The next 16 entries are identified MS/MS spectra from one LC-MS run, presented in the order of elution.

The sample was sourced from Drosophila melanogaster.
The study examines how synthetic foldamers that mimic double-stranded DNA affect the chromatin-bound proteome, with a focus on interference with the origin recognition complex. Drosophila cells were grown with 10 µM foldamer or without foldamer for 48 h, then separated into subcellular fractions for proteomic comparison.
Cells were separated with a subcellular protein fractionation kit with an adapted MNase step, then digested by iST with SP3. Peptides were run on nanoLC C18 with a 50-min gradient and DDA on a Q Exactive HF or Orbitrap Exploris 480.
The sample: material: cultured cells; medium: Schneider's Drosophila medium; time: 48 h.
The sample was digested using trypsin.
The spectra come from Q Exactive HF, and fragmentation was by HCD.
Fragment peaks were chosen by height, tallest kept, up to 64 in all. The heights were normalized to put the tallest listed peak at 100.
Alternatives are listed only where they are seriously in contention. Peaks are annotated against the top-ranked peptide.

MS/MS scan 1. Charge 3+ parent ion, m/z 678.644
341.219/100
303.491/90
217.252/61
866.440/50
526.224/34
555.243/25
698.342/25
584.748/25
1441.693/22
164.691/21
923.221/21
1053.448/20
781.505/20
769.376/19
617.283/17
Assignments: 341.219: y3+ +PPK; 698.342: y8+; 769.376: y9+ +A; 866.440: y10+ +P; 555.243: b5+
Peptide call: PEAEQQNDANAPAGAGGDPPK
Conf.: good

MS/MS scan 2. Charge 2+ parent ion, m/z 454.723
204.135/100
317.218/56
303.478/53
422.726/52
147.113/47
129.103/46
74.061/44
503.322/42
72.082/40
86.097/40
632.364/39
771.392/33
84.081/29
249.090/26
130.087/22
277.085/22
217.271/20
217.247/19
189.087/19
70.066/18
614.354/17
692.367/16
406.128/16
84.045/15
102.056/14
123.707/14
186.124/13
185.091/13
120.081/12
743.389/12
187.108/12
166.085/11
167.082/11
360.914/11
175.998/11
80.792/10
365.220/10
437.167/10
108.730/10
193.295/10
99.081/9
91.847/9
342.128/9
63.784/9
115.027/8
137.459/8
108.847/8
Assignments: 147.113: y1+ +K; 204.135: y2+ +G; 317.218: y3+ +L; 503.322: y5+ +SV; 632.364: y6+ +E; 277.085: b2+ +M[+15.9949]E; 406.128: b3+ +E; 129.103: y1-H2O+; 130.087: y1-NH3+; 186.124: y2-H2O+; 187.108: y2-NH3+; 614.354: y6-H2O+; 743.389: y7-H2O+; 342.128: b3-CH4SO+; 249.090: a2+; 422.726: parent-CH4SO++; 72.082: V immonium; 84.045: E-H2O immonium; 84.081: K-NH3 immonium; 86.097: L/I immonium; 102.056: E immonium
Peptide call: M[+15.9949]EESVLGK
Conf.: firm

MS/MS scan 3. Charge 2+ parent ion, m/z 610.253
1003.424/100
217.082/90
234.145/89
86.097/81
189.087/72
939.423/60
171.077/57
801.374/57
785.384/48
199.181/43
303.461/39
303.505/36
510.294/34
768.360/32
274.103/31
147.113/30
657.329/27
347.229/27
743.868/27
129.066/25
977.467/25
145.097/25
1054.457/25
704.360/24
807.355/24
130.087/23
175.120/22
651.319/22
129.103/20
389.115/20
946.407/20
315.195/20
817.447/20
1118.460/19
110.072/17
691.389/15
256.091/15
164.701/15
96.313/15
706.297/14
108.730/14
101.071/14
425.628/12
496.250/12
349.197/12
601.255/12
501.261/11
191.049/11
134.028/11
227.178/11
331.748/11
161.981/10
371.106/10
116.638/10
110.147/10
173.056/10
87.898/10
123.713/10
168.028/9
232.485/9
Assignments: 147.113: y1+ +K; 234.145: y2+ +S; 347.229: y3+ +L; 510.294: y4+ +Y; 657.329: y5+ +M[+15.9949]; 785.384: y6+ +Q; 946.407: y7+ +C[+58.0055]; 1003.424: y8+ +G; 1118.460: y9+ +D; 217.082: b2+ +TD; 274.103: b3+ +G; 129.103: y1-H2O+; 130.087: y1-NH3+; 768.360: y6-NH3+; 939.423: y8-CH4SO+; 1054.457: y9-CH4SO+; 256.091: b3-H2O+; 189.087: a2+; 601.255: parent-H2O++; 173.056: internal DG; 86.097: L/I immonium; 101.071: Q immonium
Peptide call: TDGC[+58.0055]QM[+15.9949]YLSK
Conf.: good

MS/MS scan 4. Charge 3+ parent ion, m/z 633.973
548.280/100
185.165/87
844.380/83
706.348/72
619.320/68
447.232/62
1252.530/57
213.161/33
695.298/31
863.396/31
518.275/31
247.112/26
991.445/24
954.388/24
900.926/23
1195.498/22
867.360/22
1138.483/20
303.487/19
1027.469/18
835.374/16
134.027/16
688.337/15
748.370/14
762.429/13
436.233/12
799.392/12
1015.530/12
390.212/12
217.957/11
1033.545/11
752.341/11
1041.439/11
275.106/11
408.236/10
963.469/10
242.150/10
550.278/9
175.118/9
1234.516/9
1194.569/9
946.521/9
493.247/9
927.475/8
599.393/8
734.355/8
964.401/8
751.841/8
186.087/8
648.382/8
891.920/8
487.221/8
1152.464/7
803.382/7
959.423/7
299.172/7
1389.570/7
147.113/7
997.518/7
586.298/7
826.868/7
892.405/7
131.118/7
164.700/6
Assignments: 175.118: y1+ +R; 390.212: y3+ +TN; 447.232: y4+ +G; 548.280: y5+ +T; 619.320: y6+ +A; 706.348: y7+ +S; 867.360: y8+ +C[+58.0055]; 954.388: y9+ +S; 1041.439: y10+ +S; 1138.483: y11+ +P; 1195.498: y12+ +G; 1252.530: y13+ +G; 1389.570: y14+ +H; 695.298: y14++; 751.841: y15++ +L; 844.380: y17++ +GQ; 900.926: y18++ +L; 213.161: b2+ +VL; 648.382: b6+; 762.429: b8+ +GG; 946.521: b10+ +PS; 1033.545: b11+ +S; 1194.569: b12+ +C[+58.0055]; 863.396: b18++; 688.337: y7-H2O+; 1234.516: y13-H2O+; 835.374: y17-H2O++; 891.920: y18-H2O++; 892.405: y18-NH3++; 1015.530: b11-H2O+; 185.165: a2+; 186.087: internal GQ; 242.150: internal QL; 299.172: internal LGQ; 436.233: internal GQLH; 752.341: y15++ 13C
Peptide call: VLGQLHGGPSSC[+58.0055]SATGTNR
Conf.: good

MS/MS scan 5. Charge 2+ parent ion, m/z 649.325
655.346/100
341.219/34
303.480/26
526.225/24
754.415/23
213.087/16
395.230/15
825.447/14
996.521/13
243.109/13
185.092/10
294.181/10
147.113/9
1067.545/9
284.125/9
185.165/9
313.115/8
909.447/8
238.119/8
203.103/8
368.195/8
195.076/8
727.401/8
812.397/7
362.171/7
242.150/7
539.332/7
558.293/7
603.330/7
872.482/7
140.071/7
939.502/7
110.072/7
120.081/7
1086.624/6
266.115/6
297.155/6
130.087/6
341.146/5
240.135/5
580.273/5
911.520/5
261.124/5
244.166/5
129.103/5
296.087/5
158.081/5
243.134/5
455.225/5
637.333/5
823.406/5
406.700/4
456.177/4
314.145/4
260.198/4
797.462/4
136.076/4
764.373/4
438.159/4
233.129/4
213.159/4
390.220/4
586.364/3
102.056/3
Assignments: 147.113: y1+ +K; 294.181: y2+ +F; 395.230: y3+ +T; 558.293: y4+ +Y; 655.346: y5+ +P; 754.415: y6+ +V; 825.447: y7+ +A; 939.502: y8+ +N; 996.521: y9+ +G; 1067.545: y10+ +A; 129.103: y1-H2O+; 130.087: y1-NH3+; 637.333: y5-H2O+; 213.087: b2-H2O+; 284.125: b3-H2O+; 341.146: b4-H2O+; 456.177: b5-NH3+; 526.225: b6-H2O+; 102.056: a1+; 203.103: a2+; 233.129: internal PY-CO; 243.109: internal AGN; 261.124: internal PY; 314.145: internal AGNA; 362.171: internal PYT; 120.081: F immonium; 136.076: Y immonium
Peptide call: ETAGNAVPYTFK
Conf.: firm

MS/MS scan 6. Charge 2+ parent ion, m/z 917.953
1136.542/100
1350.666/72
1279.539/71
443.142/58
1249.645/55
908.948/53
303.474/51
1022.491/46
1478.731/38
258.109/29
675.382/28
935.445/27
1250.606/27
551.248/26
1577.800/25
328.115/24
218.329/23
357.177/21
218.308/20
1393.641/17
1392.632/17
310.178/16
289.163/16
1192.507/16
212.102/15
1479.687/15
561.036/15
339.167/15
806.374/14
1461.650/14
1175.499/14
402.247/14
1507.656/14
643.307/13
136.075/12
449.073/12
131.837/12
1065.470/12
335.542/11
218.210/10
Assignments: 289.163: y2+ +NR; 402.247: y3+ +I; 675.382: y6+ +SSV; 1022.491: y9+ +SC[+58.0055]V; 1136.542: y10+ +N; 1350.666: y12+ +TL; 1478.731: y13+ +Q; 1577.800: y14+ +V; 258.109: b2+ +QE; 357.177: b3+ +V; 339.167: b3-H2O+; 908.948: parent-H2O++
Peptide call: QEVQTLNSC[+58.0055]VSSVINR
Conf.: good

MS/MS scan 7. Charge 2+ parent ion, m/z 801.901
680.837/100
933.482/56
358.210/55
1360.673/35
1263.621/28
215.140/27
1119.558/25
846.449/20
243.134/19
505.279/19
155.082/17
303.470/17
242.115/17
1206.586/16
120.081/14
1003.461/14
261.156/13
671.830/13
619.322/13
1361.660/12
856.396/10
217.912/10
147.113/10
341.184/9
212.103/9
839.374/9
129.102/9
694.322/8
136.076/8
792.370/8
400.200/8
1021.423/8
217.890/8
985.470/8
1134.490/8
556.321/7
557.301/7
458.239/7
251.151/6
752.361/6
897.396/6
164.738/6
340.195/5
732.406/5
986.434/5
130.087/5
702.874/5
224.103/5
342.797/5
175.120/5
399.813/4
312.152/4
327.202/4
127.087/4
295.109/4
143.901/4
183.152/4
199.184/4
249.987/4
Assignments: 147.113: y1+ +K; 261.156: y2+ +N; 358.210: y3+ +P; 505.279: y4+ +F; 619.322: y5+ +N; 732.406: y6+ +L; 846.449: y7+ +N; 933.482: y8+ +S; 1119.558: y9+ +W; 1206.586: y10+ +S; 1263.621: y11+ +G; 1360.673: y12+ +P; 680.837: y12++; 243.134: b2+ +LE; 129.102: y1-H2O+; 130.087: y1-NH3+; 341.184: y3-NH3+; 458.239: y8-H2O++; 671.830: y12-H2O++; 215.140: a2+; 127.087: internal PG-CO; 155.082: internal PG; 212.103: internal PN; 224.103: internal PGS-H2O; 242.115: internal PGS; 120.081: F immonium
Peptide call: LEPGSWSNLNFPNK
Conf.: firm

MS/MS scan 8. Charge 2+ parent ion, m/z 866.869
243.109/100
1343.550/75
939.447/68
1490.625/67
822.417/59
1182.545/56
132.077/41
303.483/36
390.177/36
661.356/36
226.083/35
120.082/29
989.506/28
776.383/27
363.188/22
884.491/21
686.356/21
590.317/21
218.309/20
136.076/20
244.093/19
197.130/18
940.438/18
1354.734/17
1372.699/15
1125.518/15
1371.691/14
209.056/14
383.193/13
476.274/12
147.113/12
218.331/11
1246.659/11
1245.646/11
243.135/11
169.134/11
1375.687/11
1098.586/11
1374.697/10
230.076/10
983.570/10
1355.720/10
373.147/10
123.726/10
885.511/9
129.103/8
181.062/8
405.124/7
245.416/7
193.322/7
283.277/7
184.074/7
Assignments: 147.113: y1+ +K; 363.188: y3+ +SE; 476.274: y4+ +L; 590.317: y5+ +N; 661.356: y6+ +A; 776.383: y7+ +D; 939.447: y8+ +Y; 1125.518: y9+ +W; 1182.545: y10+ +G; 1343.550: y11+ +C[+58.0055]; 1490.625: y12+ +F; 243.109: b2+ +NQ; 390.177: b3+ +F; 129.103: y1-H2O+; 226.083: b2-NH3+; 373.147: b3-NH3+; 405.124: internal C[+58.0055]GW; 120.082: F immonium; 136.076: Y immonium
Peptide call: NQFC[+58.0055]GWYDANLSEK
Conf.: good

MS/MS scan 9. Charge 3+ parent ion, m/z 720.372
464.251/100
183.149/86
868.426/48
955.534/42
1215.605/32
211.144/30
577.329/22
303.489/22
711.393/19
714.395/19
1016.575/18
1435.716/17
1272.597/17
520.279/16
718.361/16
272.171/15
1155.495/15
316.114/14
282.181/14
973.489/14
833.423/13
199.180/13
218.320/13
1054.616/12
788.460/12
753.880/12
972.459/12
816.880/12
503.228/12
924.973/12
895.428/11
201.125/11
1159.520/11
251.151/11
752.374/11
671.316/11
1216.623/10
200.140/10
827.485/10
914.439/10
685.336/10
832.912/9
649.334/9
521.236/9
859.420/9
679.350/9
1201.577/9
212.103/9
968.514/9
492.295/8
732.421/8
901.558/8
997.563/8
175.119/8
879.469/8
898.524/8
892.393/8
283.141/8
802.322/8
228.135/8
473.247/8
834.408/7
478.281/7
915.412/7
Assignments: 464.251: y4+; 577.329: y5+ +I; 714.395: y6+ +H; 827.485: y7+ +L; 898.524: y8+ +A; 955.534: y9+ +G; 478.281: y9++; 1054.616: y10+ +V; 1215.605: y11+ +C[+58.0055]; 1435.716: y13+ +GY; 718.361: y13++; 753.880: y14++ +A; 832.912: y16++ +GT; 868.426: y17++ +A; 924.973: y18++ +I; 973.489: y19++ +P; 649.334: y19+++; 859.420: y17-H2O++; 228.135: internal VGA; 282.181: internal PIA
Peptide call: GGVPIAGTAGYC[+58.0055]VGALHIPGYK
Conf.: good

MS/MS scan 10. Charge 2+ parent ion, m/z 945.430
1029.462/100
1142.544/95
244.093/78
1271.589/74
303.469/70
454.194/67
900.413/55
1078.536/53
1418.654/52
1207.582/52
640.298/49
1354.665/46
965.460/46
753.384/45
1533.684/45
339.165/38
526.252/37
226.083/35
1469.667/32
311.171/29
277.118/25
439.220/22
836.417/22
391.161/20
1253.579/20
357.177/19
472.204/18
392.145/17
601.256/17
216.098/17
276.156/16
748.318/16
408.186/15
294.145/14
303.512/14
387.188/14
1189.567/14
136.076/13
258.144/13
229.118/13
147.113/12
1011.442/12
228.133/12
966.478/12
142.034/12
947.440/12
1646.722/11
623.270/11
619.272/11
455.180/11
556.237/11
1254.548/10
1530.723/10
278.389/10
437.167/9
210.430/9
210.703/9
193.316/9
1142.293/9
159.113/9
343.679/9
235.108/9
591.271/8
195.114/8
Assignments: 147.113: y1+ +K; 276.156: y2+ +E; 439.220: y3+ +Y; 526.252: y4+ +S; 640.298: y5+ +N; 753.384: y6+ +L; 900.413: y7+ +M[+15.9949]; 1029.462: y8+ +E; 1142.544: y9+ +L; 1271.589: y10+ +E; 1418.654: y11+ +F; 1533.684: y12+ +D; 244.093: b2+ +EN; 357.177: b3+ +L; 472.204: b4+ +D; 619.272: b5+ +F; 748.318: b6+ +E; 258.144: y2-H2O+; 623.270: y5-NH3+; 836.417: y7-CH4SO+; 965.460: y8-CH4SO+; 1011.442: y8-H2O+; 1207.582: y10-CH4SO+; 1253.579: y10-H2O+; 1254.548: y10-NH3+; 1354.665: y11-CH4SO+; 226.083: b2-H2O+; 339.165: b3-H2O+; 454.194: b4-H2O+; 455.180: b4-NH3+; 601.256: b5-H2O+; 216.098: a2+; 228.133: internal NL; 229.118: internal LD; 277.118: internal FE; 392.145: internal DFE; 136.076: Y immonium
Peptide call: ENLDFELEM[+15.9949]LNSYEK
Conf.: firm

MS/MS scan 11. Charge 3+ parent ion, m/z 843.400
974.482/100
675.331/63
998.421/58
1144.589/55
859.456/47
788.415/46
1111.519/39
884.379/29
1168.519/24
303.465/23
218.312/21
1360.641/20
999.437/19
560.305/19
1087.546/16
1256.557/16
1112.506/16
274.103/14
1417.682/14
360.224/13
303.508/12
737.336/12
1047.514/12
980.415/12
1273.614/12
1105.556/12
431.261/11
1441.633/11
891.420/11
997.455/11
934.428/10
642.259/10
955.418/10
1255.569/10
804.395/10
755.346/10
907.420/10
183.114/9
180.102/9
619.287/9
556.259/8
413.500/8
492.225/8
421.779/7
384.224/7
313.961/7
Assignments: 360.224: y3+ +NVK; 431.261: y4+ +A; 560.305: y5+ +E; 675.331: y6+ +D; 788.415: y7+ +L; 859.456: y8+ +A; 974.482: y9+ +D; 1087.546: y10+ +L; 1144.589: y11+ +G; 1273.614: y12+ +E; 1360.641: y13+ +S; 1417.682: y14+ +G; 642.259: b5+; 755.346: b6+ +L; 884.379: b7+ +E; 998.421: b8+ +N; 1111.519: b9+ +L; 556.259: b9++; 1168.519: b10+ +G; 1255.569: b11+ +S; 1441.633: b13+ +EG; 737.336: b6-H2O+; 934.428: b8-CH4SO+; 980.415: b8-H2O+; 1047.514: b9-CH4SO+; 619.287: b11-H2O++; 274.103: internal GSE
Peptide call: EIHDM[+15.9949]LENLGSEGLDALDEANVK
Conf.: firm

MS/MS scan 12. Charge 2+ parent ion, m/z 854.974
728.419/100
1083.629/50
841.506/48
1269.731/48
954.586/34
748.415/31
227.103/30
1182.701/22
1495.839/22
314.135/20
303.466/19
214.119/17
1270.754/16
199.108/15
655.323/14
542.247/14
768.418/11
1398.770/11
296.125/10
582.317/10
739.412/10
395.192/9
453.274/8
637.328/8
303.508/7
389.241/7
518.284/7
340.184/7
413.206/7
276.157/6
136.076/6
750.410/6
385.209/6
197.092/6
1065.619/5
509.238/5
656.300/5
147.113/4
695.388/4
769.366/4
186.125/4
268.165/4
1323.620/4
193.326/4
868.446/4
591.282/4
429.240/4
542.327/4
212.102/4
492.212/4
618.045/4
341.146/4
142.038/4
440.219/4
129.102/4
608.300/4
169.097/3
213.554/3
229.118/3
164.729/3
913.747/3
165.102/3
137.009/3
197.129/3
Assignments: 147.113: y1+ +K; 276.157: y2+ +E; 389.241: y3+ +I; 518.284: y4+ +E; 728.419: y6+ +PL; 841.506: y7+ +L; 954.586: y8+ +L; 1083.629: y9+ +E; 542.327: y9++; 1182.701: y10+ +V; 1269.731: y11+ +S; 1398.770: y12+ +E; 1495.839: y13+ +P; 748.415: y13++; 214.119: b2+ +VN; 440.219: b4+ +PE; 868.446: b8+; 129.102: y1-H2O+; 1065.619: y9-H2O+; 739.412: y13-H2O++; 197.092: b2-NH3+; 509.238: b5-H2O+; 608.300: b6-H2O+; 186.125: a2+; 199.108: internal PE-CO; 212.102: internal NP; 227.103: internal PE; 229.118: internal VE; 296.125: internal PES-H2O; 314.135: internal PES; 341.146: internal NPE; 413.206: internal PESV; 453.274: internal ELLP; 542.247: internal PESVE; 582.317: internal PLEIE
Peptide call: VNPESVELLPLEIEK
Conf.: firm

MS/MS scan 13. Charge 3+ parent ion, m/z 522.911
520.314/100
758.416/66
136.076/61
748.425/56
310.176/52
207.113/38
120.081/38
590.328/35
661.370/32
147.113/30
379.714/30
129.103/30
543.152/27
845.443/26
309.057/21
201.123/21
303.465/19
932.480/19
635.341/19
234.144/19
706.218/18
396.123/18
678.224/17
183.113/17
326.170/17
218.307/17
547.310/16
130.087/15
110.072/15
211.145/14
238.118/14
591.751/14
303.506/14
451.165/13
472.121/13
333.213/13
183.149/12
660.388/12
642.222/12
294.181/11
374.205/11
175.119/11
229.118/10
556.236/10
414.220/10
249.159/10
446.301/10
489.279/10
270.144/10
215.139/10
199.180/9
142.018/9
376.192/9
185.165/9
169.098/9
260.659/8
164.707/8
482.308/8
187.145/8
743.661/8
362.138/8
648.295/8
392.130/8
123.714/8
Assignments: 147.113: y1+ +K; 310.176: y2+ +Y; 520.314: y4+ +PI; 260.659: y4++; 635.341: y5+ +D; 748.425: y6+ +L; 396.123: b3+ +SFC[+58.0055]; 543.152: b4+ +M[+15.9949]; 706.218: b5+ +Y; 129.103: y1-H2O+; 130.087: y1-NH3+; 642.222: b5-CH4SO+; 207.113: a2+; 678.224: a5+; 326.170: internal LDP; 374.205: internal PIY; 472.121: internal C[+58.0055]M[+15.9949]Y; 120.081: F immonium; 136.076: Y immonium
Peptide call: SFC[+58.0055]M[+15.9949]YILDPIYK
Conf.: good
Further peaks fit a co-eluting peptide: LSSPATLNSR (2+), giving 175.119: y1+; 201.123: b2+; 376.192: y3+; 489.279: y4+; 590.328: y5+; 758.416: y7+; 845.443: y8+; 932.480: y9+

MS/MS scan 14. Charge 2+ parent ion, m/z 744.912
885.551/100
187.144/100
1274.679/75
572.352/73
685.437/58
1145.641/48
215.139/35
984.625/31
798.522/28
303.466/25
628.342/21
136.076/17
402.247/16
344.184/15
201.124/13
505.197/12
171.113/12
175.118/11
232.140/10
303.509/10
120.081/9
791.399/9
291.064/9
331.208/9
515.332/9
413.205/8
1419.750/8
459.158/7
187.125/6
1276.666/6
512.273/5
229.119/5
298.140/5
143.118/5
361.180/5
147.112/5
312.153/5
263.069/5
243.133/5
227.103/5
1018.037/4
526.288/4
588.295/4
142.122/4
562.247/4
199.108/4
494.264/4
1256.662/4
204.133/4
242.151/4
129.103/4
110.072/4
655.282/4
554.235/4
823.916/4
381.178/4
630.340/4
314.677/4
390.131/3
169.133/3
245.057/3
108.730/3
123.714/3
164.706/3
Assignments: 175.118: y1+ +R; 232.140: y2+ +G; 331.208: y3+ +V; 402.247: y4+ +A; 515.332: y5+ +L; 572.352: y6+ +G; 685.437: y7+ +I; 798.522: y8+ +L; 885.551: y9+ +S; 984.625: y10+ +V; 1145.641: y11+ +C[+58.0055]; 1274.679: y12+ +E; 215.139: b2+ +TI; 344.184: b3+ +E; 505.197: b4+ +C[+58.0055]; 1256.662: y12-H2O+; 187.144: a2+; 143.118: internal IG-CO; 171.113: internal IG; 201.124: internal SL; 242.151: internal GLA; 243.133: internal IE; 263.069: internal EC[+58.0055]-CO; 291.064: internal EC[+58.0055]; 390.131: internal EC[+58.0055]V
Peptide call: TIEC[+58.0055]VSLIGLAVGR
Conf.: good

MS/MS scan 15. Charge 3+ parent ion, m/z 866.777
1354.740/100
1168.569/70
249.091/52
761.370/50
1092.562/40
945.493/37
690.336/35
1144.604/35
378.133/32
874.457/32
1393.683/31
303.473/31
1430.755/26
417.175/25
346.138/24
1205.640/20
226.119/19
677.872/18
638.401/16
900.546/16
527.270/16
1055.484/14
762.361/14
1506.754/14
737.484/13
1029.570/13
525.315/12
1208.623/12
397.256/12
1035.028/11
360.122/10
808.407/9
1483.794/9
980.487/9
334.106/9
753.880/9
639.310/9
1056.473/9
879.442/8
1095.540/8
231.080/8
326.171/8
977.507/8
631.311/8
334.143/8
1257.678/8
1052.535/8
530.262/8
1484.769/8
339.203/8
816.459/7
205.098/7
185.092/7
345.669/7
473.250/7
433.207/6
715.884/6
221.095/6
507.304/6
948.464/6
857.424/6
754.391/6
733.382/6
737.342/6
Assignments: 527.270: y4+; 690.336: y5+ +Y; 345.669: y5++; 761.370: y6+ +A; 874.457: y7+ +L; 945.493: y8+ +A; 473.250: y8++; 1092.562: y9+ +F; 1205.640: y10+ +L; 1430.755: y12+ +PQ; 715.884: y12++; 1035.028: y18++; 346.138: b3+ +[-17.0265]-QYA; 417.175: b4+ +A; 530.262: b5+ +L; 631.311: b6+ +T; 1055.484: b10+; 1168.569: b11+ +L; 1393.683: b13+ +PQ; 1506.754: b14+ +L; 753.880: b14++; 857.424: y7-NH3+; 226.119: internal PQ; 339.203: internal LPQ
Peptide call: [-17.0265]-QYAALTGTHELPQLFALAYHQSR
Conf.: firm

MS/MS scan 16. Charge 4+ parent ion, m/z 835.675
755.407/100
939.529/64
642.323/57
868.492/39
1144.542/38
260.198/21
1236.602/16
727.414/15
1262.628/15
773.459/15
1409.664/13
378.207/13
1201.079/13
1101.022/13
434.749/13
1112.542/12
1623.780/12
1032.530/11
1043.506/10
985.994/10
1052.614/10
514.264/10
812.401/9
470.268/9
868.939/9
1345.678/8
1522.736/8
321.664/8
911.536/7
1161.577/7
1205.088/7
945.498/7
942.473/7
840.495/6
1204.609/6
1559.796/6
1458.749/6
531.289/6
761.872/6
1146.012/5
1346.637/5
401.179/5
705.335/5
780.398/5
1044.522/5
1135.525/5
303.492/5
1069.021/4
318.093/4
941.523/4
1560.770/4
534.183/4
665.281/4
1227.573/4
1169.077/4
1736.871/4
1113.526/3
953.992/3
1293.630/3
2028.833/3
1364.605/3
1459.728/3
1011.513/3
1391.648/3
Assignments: 260.198: y2+ +LK; 773.459: y6+; 945.498: y8+ +GD; 1032.530: y9+ +S; 1161.577: y10+ +E; 1262.628: y11+ +T; 1409.664: y12+ +M[+15.9949]; 705.335: y12++; 1522.736: y13+ +L; 761.872: y13++; 1623.780: y14+ +T; 812.401: y14++; 1736.871: y15+ +L; 868.939: y15++; 942.473: y16++ +F; 985.994: y17++ +S; 1043.506: y18++ +D; 1101.022: y19++ +D; 1144.542: y20++ +S; 1201.079: y21++ +I; 1236.602: y22++ +A; 401.179: b3+ +RED; 514.264: b4+ +L; 642.323: b5+ +Q; 321.664: b5++; 755.407: b6+ +L; 378.207: b6++; 868.492: b7+ +I; 434.749: b7++; 939.529: b8+ +A; 470.268: b8++; 1052.614: b9+ +I; 1391.648: y12-H2O+; 1458.749: y13-CH4SO+; 1559.796: y14-CH4SO+; 780.398: y14-CH4SO++; 953.992: y17-CH4SO++; 1011.513: y18-CH4SO++; 1069.021: y19-CH4SO++; 1112.542: y20-CH4SO++; 1135.525: y20-H2O++; 1169.077: y21-CH4SO++; 727.414: a6+; 840.495: a7+; 911.536: a8+; 318.093: internal SDD
Peptide call: REDLQLIAISDDSFLTLM[+15.9949]TESGDLREDLK
Conf.: firm